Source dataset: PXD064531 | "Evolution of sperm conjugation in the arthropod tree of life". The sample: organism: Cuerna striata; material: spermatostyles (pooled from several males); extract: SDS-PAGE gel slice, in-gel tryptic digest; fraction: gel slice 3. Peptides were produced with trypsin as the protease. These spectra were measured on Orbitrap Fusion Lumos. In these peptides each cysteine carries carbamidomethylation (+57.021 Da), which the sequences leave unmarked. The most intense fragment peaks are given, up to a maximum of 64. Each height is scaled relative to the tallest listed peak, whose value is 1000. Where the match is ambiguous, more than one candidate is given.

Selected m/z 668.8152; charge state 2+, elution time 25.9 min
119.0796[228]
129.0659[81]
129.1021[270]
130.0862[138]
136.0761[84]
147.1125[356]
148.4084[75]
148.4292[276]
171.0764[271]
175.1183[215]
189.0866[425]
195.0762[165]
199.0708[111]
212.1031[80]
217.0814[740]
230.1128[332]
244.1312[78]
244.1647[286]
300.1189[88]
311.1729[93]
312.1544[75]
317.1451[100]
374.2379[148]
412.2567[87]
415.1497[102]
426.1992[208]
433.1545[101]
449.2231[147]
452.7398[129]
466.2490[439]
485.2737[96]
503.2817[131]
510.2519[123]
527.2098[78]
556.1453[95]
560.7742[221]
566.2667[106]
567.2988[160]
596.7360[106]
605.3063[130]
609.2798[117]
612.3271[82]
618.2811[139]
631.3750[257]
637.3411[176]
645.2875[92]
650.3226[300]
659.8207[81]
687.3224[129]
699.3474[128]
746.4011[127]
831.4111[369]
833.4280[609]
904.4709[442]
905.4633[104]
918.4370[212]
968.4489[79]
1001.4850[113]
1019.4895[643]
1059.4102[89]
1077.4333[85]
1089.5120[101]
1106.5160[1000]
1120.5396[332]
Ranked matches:
1) TDTDASDKENLK (confidence 99%)
Elemental formula: C53H89N15O25
Calculated mass: 1335.6154 Da
Observed mass: 1335.616 Da
Identified fragments:
119.0796[228] <unassigned>
129.0659[81] <unassigned>
129.1021[270] <y1-H2O>
130.0862[138] <y1-NH3>
136.0761[84] <unassigned>
147.1125[356] <y1>
148.4084[75] <unassigned>
148.4292[276] <unassigned>
171.0764[271] <unassigned>
175.1183[215] <unassigned>
189.0866[425] <a2>
195.0762[165] <unassigned>
199.0708[111] <b2-H2O>
212.1031[80] <unassigned>
217.0814[740] <b2>
230.1128[332] <unassigned>
244.1312[78] <unassigned>
244.1647[286] <unassigned>
300.1189[88] <b3-H2O>
311.1729[93] <unassigned>
312.1544[75] <unassigned>
317.1451[100] <unassigned>
374.2379[148] <y3>
412.2567[87] <unassigned>
415.1497[102] <b4-H2O>
426.1992[208] <unassigned>
433.1545[101] <b4>
449.2231[147] <unassigned>
452.7398[129] <y8^2>
466.2490[439] <unassigned>
485.2737[96] <y4-H2O>
503.2817[131] <y4>
510.2519[123] <y9^2>
527.2098[78] <unassigned>
556.1453[95] <unassigned>
560.7742[221] <y10^2>
566.2667[106] <unassigned>
567.2988[160] <unassigned>
596.7360[106] <unassigned>
605.3063[130] <unassigned>
609.2798[117] <y11-H2O^2>
612.3271[82] <unassigned>
618.2811[139] <y11^2>
631.3750[257] <y5>
637.3411[176] <unassigned>
645.2875[92] <unassigned>
650.3226[300] <unassigned>
659.8207[81] <unassigned>
687.3224[129] <unassigned>
699.3474[128] <unassigned>
746.4011[127] <y6>
831.4111[369] <unassigned>
833.4280[609] <y7>
904.4709[442] <y8>
905.4633[104] <unassigned>
918.4370[212] <unassigned>
968.4489[79] <unassigned>
1001.4850[113] <y9-H2O>
1019.4895[643] <y9>
1059.4102[89] <b10-H2O>
1077.4333[85] <b10>
1089.5120[101] <unassigned>
1106.5160[1000] <unassigned>
1120.5396[332] <y10>